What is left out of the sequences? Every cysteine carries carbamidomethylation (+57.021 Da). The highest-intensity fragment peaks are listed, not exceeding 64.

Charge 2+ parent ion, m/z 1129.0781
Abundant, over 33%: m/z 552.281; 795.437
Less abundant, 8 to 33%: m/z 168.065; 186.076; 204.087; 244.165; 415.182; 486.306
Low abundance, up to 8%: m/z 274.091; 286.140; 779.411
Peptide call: AVDEKGWEYGITIPPDNKPK, probability 90%
Error: -0.4 ppm; Matched intensity: 79%; Bonds covered: 5 of 19; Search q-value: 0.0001; Source protein: Myoferlin (Myof, Q69ZN7); Position in protein: 974-993; Taxon: Mus musculus; Neutral mass: 2256.142 Da; Order not shown by the fragments: A1-D3, K5-I13, P14-D16, N17-K18, P19-K20
Assignments: y2 +PK at 244.165 | y4 +NK at 486.306 | y7 +PPD at 795.437 | b3 +AVD at 286.140 | b4 +E at 415.182 | internal PPDNK at 552.281

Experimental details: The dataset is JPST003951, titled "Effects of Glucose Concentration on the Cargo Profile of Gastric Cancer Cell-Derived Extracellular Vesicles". Species: Mus musculus. The sample: strain: GAN-KP gastric cancer cells; material: extracellular vesicles from conditioned medium. The digesting enzyme was trypsin. Instrument = Q Exactive.